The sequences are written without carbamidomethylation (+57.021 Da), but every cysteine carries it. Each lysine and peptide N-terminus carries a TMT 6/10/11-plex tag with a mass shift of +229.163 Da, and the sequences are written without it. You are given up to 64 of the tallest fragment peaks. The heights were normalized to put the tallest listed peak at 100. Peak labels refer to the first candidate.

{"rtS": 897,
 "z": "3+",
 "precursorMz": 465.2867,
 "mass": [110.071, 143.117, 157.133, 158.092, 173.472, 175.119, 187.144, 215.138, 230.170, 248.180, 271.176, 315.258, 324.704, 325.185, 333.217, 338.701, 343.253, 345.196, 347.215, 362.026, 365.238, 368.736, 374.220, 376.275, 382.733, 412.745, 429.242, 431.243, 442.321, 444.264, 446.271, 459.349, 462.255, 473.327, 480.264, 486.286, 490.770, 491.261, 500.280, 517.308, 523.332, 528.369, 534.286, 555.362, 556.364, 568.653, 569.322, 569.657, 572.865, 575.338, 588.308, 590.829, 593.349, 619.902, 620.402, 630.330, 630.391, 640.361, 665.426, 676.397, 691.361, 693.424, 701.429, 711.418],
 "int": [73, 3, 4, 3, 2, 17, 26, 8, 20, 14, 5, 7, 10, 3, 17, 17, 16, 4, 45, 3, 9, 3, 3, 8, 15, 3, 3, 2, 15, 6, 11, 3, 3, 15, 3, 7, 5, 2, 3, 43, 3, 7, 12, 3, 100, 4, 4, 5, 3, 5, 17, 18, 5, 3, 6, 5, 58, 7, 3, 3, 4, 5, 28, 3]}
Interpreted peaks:
m/z 110.071: immonium H
m/z 158.092: y1-NH3
m/z 175.119: y1
m/z 187.144: TI-CO internal
m/z 215.138: TI internal
m/z 230.170: intact tag
m/z 271.176: y2-NH3
m/z 315.258: a1
m/z 338.701: b4-NH3++
m/z 343.253: b1
m/z 347.215: b4++
m/z 374.220: b5-NH3++
m/z 382.733: b5++
m/z 429.242: y4-NH3
m/z 442.321: b2
m/z 446.271: y4
m/z 500.280: y5-NH3
m/z 517.308: y5
m/z 528.369: a3
m/z 556.364: b3
m/z 630.391: y6
m/z 665.426: a4
m/z 676.397: b4-NH3
m/z 693.424: b4
m/z 701.429: y7
Top candidate: IVNHAIAGTIR
Est. probability: 0.99
Modifications: only the fixed ones; Chemical formula: C59[13C]4H109N18[15N]O16; Share of listed intensity explained: 69%; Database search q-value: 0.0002; Neutral mass: 1392.838 Da; Order not fixed by the main ion series: G8-I10

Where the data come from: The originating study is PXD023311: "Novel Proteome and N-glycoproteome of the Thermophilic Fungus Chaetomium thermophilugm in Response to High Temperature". Source species: Thermochaetoides thermophila. Experimental condition: strain: CGMCC 3.17990; material: mycelium; medium: CCM medium; time: 3 days growth; temperature: 30, 50 and 55 °C mixed in one TMT set; fraction: 14. The proteins were cleaved with trypsin. Run on Q Exactive Plus, fragmented with HCD.